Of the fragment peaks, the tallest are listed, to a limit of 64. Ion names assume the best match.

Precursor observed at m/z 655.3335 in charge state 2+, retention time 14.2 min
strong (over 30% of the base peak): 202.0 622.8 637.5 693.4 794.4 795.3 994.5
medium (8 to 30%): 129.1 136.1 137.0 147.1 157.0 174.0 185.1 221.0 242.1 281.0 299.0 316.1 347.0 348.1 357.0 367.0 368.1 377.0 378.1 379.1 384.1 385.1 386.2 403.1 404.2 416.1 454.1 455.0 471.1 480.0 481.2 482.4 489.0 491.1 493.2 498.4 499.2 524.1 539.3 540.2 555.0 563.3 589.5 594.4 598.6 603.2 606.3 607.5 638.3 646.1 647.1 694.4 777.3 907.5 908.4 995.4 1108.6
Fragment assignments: 242.1: y2, 379.1: y3, 493.2: y4, 606.3: y5, 693.4: y6, 794.4: y7, 907.5: y8, 994.5: y9, 1108.6: y10, 555.0: y10++, 202.0: b2, 316.1: b3, 403.1: b4, 137.0: y1-H2O, 185.1: b2-NH3, 299.0: b3-NH3, 385.1: b4-H2O, 174.0: a2, 646.1: parent-H2O++, 694.4: y6 M+1, 795.3: y7 M+1, 908.4: y8 M+1, 995.4: y9 M+1
Candidate peptides:
1) NSNSITSLNHSK[+8.0142] - secure, 99%
Modified residues: a heavy SILAC label on K12
Formula: C46[13C]6H88N16[15N]2O21
Monoisotopic mass: 1308.6513 Da
Matched intensity: 50%
Bond coverage: 9 of 11
Taxon: Saccharomyces cerevisiae
Residues the ladder does not order: N1-S2, S11-K12

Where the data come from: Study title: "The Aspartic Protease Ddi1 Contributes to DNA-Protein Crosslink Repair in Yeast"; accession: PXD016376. Material from Saccharomyces cerevisiae was analysed. Sample conditions: material: chromatin fraction. The sample was digested using trypsin. Fragment spectra were generated by HCD and measured on Orbitrap Fusion. MS2 resolution: low (0.5 m/z tolerance).